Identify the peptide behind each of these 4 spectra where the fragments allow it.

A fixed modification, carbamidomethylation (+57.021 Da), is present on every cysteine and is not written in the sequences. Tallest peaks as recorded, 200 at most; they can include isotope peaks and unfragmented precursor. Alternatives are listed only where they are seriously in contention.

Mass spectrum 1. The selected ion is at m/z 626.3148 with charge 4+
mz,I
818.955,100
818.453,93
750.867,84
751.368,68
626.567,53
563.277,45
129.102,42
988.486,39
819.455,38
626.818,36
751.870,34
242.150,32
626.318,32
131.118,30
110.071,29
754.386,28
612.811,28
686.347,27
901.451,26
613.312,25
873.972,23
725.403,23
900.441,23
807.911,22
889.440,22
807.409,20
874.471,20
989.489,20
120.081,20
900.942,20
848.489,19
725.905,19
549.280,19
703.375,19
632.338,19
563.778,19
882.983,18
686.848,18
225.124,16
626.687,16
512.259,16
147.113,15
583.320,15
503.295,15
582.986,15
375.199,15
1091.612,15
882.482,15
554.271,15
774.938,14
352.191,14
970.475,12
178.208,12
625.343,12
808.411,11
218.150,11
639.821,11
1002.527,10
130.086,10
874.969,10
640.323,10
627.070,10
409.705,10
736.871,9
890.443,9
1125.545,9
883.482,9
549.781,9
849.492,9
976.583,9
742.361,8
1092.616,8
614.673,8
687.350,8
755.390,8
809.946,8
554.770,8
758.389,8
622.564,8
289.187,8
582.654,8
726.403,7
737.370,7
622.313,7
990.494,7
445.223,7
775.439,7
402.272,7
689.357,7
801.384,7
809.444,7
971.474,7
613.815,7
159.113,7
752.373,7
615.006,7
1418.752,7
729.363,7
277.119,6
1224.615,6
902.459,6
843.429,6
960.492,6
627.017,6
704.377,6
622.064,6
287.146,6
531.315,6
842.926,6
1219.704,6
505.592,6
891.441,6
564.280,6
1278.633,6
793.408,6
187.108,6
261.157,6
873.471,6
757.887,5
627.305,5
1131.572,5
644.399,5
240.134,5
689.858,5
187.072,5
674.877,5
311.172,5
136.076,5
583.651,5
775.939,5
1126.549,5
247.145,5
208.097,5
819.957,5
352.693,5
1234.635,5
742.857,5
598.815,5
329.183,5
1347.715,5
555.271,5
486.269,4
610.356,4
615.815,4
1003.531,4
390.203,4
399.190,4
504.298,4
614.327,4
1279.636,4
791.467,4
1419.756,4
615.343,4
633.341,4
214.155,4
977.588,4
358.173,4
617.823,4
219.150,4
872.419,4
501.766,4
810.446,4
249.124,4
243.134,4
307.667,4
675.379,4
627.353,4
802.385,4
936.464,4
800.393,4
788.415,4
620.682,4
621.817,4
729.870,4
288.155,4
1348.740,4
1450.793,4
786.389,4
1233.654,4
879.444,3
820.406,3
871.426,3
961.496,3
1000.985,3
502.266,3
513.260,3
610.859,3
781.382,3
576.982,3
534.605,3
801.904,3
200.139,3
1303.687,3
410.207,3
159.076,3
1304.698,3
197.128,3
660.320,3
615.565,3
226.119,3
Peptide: (ac)-SRPQ(deam)LEFSHVFELADAEKNNK
Probability: 0.90
Molecular formula: C110H168N30O37 | Bond coverage: 16 of 20
Ions assigned: y1 147.113 | y2 261.157 | y3 375.199 | y4 503.295 | y5 632.338 | y6 703.375 | y6++ 352.191 | y7++ 409.705 | y8 889.440 | y8++ 445.223 | y9 1002.527 | y9++ 501.766 | y10 1131.572 | y11 1278.633 | y11++ 639.821 | y12++ 689.357 | y13++ 757.887 | y13+++ 505.592 | y14+++ 534.605 | b4 512.259 | b6 754.386 | b7 901.451 | b8 988.486 | b9 1125.545 | b9++ 563.277 | b10 1224.615 | b10++ 612.811 | b11++ 686.347 | b12++ 750.867 | b13++ 807.409 | b14++ 842.926 | b15++ 900.441 | y1-H2O 129.102 | y1-NH3 130.086 | y3-NH3 358.173 | y4-NH3 486.269 | y5-H2O 614.327 | y5-H2O++ 307.667 | y7-H2O 800.393 | y8-H2O 871.426 | y8-NH3 872.419 | b8-H2O 970.475 | b9-H2O++ 554.271 | b12-NH3++ 742.361 | a8 960.492 | precursor-H2O++++ 621.817 | precursor-NH3++++ 622.064 | precursor++++ 626.318 | AD-CO internal 159.076 | AD internal 187.072 | VF-CO internal 219.150 | Q(deam)L internal 243.134 | VF internal 247.145 | EF-CO internal 249.124 | EF internal 277.119 | AEK-H2O internal 311.172 | AEK internal 329.183 | LEF internal 390.203 | immonium H 110.071 | immonium F 120.081 | y6++ isotope 352.693 | y7++ isotope 410.207 | y9++ isotope 502.266 | y4 isotope 504.298 | b4 isotope 513.260 | b9-H2O++ isotope 554.770 | b9-H2O++ 2nd isotope 555.271 | b9++ isotope 563.778 | b9++ 2nd isotope 564.280 | b10++ isotope 613.312 | b10++ 2nd isotope 613.815 | precursor-NH3++++ isotope 622.313 | precursor-NH3++++ 2nd isotope 622.564 | precursor++++ isotope 626.567 | precursor++++ 2nd isotope 626.818 | precursor++++ 3rd isotope 627.070 | y5 isotope 633.341 | y11++ isotope 640.323 | b11++ isotope 686.848 | b11++ 2nd isotope 687.350 | y12++ isotope 689.858 | y6 isotope 704.377 | b12-NH3++ isotope 742.857 | b12++ isotope 751.368 | b12++ 2nd isotope 751.870 | b12++ 3rd isotope 752.373 | b6 isotope 755.390 | y13++ isotope 758.389 | b13++ isotope 807.911 | b13++ 2nd isotope 808.411 | b14++ isotope 843.429 | y8 isotope 890.443 | y8 2nd isotope 891.441 | b15++ isotope 900.942 | b7 isotope 902.459 | a8 isotope 961.496 | b8-H2O isotope 971.474 | b8 isotope 989.489 | b8 2nd isotope 990.494 | y9 isotope 1003.531 | b9 isotope 1126.549 | y11 isotope 1279.636

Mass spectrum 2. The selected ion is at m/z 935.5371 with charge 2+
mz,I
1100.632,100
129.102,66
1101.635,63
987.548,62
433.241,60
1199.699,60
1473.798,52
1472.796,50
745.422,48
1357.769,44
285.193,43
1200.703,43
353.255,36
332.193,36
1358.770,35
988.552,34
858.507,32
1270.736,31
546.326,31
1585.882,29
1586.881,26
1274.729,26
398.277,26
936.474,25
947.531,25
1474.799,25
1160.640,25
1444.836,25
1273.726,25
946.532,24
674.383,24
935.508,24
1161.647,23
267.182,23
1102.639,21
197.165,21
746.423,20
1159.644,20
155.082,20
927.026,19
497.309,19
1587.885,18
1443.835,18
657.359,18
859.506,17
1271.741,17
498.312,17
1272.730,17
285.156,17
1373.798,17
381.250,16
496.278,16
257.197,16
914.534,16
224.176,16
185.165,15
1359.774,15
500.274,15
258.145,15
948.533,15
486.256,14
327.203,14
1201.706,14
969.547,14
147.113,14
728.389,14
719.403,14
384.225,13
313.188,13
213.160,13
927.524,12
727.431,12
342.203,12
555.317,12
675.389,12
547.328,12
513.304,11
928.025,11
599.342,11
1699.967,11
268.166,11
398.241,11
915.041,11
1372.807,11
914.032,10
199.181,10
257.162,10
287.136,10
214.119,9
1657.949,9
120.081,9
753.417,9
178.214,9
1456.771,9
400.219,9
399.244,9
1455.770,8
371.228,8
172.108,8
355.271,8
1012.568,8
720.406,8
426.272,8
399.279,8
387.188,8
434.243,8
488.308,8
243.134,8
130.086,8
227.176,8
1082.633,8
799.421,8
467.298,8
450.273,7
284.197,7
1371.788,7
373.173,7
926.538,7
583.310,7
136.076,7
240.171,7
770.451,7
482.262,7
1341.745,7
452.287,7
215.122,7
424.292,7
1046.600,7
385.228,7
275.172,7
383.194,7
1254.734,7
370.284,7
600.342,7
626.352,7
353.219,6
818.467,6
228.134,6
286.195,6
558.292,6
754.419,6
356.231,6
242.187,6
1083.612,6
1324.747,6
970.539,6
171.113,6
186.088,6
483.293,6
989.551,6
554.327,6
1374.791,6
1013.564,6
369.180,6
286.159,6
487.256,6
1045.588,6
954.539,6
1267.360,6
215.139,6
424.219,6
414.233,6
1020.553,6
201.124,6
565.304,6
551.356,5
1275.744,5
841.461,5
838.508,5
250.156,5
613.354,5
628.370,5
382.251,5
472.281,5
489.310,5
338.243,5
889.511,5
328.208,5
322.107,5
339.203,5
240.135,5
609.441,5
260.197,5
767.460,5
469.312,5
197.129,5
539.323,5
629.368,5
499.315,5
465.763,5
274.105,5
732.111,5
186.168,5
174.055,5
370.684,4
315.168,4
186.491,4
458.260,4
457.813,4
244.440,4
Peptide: unknown

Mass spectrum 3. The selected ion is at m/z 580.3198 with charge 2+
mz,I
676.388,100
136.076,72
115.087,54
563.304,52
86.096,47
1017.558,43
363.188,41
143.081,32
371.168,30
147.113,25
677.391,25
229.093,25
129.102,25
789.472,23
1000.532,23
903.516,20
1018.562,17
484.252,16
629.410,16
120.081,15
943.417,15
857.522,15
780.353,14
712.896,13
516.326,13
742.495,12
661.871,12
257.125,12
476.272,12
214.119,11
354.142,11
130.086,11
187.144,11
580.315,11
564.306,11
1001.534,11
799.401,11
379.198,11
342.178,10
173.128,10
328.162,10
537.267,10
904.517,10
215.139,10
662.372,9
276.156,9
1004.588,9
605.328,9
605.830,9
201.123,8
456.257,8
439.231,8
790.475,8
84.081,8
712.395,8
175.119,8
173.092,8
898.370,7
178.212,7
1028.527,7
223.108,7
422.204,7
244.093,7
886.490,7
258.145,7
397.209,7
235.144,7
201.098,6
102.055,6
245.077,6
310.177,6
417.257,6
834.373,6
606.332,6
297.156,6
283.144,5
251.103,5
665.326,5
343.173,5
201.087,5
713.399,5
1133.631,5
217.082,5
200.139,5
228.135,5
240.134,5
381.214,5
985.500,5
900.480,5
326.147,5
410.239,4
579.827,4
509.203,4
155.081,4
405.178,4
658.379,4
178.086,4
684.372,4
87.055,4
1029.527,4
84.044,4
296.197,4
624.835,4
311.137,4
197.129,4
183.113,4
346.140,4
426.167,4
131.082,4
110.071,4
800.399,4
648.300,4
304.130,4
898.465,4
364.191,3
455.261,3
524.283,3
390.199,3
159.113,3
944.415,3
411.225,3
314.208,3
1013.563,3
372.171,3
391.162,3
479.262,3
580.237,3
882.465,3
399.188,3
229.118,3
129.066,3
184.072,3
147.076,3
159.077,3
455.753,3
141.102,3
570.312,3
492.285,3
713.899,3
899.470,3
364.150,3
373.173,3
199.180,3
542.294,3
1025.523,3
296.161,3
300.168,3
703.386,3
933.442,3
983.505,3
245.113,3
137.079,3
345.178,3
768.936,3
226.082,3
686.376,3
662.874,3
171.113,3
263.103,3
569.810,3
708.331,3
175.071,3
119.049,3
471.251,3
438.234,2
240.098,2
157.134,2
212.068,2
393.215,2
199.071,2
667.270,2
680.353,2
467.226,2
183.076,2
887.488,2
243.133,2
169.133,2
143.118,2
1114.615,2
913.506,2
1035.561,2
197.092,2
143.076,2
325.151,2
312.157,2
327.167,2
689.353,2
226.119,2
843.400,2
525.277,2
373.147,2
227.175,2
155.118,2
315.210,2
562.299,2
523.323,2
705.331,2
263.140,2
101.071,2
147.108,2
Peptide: (ac)-VN(deam)NILSISEK
Probability: 0.75
Not ruled out: (ac)-VNNILSISEK as its M+1 isotope (confidence 0.15)
Ions assigned, assuming the first: y1 147.113 | y2 276.156 | y3 363.188 | y4 476.272 | y5 563.304 | y6 676.388 | y7 789.472 | y8 903.516 | y1-H2O 129.102 | y1-NH3 130.086 | y2-H2O 258.145 | y3-H2O 345.178 | y6-H2O 658.379 | y8-NH3 886.490 | y9-H2O 1000.532 | a2 229.118 | precursor++ 580.315 | ILS-H2O internal 296.197 | ILS internal 314.208 | immonium E-H2O 84.044 | immonium K-NH3 84.081 | immonium L/I 86.096 | immonium N 87.055 | immonium E 102.055 | y3 isotope 364.191 | y5 isotope 564.306 | y6 isotope 677.391 | y7 isotope 790.475 | y8-NH3 isotope 887.488 | y8 isotope 904.517 | y9-H2O isotope 1001.534

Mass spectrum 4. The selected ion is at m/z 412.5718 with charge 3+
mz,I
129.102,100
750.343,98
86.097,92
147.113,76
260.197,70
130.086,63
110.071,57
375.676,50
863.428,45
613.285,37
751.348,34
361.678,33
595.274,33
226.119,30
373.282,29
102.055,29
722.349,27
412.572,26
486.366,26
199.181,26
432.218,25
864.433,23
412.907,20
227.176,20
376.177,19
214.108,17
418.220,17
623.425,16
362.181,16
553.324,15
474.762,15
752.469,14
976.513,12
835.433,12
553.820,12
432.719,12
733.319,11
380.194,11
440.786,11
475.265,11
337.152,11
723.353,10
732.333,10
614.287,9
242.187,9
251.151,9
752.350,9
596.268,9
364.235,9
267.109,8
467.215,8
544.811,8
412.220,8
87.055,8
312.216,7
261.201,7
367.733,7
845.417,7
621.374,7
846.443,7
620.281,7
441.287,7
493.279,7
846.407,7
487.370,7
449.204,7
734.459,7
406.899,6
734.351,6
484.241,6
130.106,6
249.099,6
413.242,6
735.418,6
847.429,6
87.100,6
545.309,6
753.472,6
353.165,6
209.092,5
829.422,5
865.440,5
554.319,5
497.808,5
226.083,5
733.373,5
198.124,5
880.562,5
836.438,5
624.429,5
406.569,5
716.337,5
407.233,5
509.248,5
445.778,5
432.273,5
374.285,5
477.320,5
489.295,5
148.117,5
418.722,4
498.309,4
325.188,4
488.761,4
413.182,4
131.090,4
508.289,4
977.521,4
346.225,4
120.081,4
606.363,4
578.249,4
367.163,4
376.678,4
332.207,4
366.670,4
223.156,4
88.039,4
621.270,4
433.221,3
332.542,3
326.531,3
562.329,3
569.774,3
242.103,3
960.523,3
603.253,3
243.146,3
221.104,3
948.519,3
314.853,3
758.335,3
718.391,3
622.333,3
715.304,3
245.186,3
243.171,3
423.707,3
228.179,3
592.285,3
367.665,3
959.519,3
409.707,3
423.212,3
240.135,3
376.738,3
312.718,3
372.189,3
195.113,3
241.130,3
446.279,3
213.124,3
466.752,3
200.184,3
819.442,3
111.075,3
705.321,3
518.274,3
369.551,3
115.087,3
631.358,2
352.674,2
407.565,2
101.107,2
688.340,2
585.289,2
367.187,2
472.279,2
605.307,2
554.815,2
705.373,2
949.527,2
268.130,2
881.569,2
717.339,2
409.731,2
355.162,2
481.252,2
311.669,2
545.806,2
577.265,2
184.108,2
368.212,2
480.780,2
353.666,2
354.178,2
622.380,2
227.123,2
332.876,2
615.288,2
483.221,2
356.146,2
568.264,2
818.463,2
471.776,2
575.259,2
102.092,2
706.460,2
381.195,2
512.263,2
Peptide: (ac)-NS(ph)IVTLLILK
Probability: 0.60
Not ruled out: (ac)-NSIVT(ph)LLILK (confidence 0.35)
Ions assigned, assuming the first: y1 147.113 | y2 260.197 | y3 373.282 | y4 486.366 | b6 750.343 | b7 863.428 | b8 976.513 | y1-H2O 129.102 | y1-NH3 130.086 | y2-H2O 242.187 | y2-NH3 243.171 | b2-H3PO4 226.083 | b6-H2O 732.333 | b6-NH3 733.319 | b7-H2O 845.417 | b7-NH3 846.407 | a6 722.349 | a7 835.433 | a8 948.519 | precursor-H2O+++ 406.569 | precursor-NH3+++ 406.899 | precursor+++ 412.572 | immonium L/I 86.097 | immonium N 87.055 | immonium K 101.107 | immonium L/I isotope 87.100 | y1-H2O isotope 130.106 | y1-NH3 isotope 131.090 | y1 isotope 148.117 | y2 isotope 261.201 | y3 isotope 374.285 | precursor-NH3+++ isotope 407.233 | precursor-NH3+++ 2nd isotope 407.565 | precursor+++ isotope 412.907 | precursor+++ 2nd isotope 413.242 | y4 isotope 487.370 | a6 isotope 723.353 | b6 isotope 751.348 | b6 2nd isotope 752.350 | a7 isotope 836.438 | b7 isotope 864.433 | b7 2nd isotope 865.440 | a8 isotope 949.527 | b8 isotope 977.521

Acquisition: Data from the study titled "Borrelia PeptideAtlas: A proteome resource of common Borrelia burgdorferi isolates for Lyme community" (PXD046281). Organism: Borreliella burgdorferi. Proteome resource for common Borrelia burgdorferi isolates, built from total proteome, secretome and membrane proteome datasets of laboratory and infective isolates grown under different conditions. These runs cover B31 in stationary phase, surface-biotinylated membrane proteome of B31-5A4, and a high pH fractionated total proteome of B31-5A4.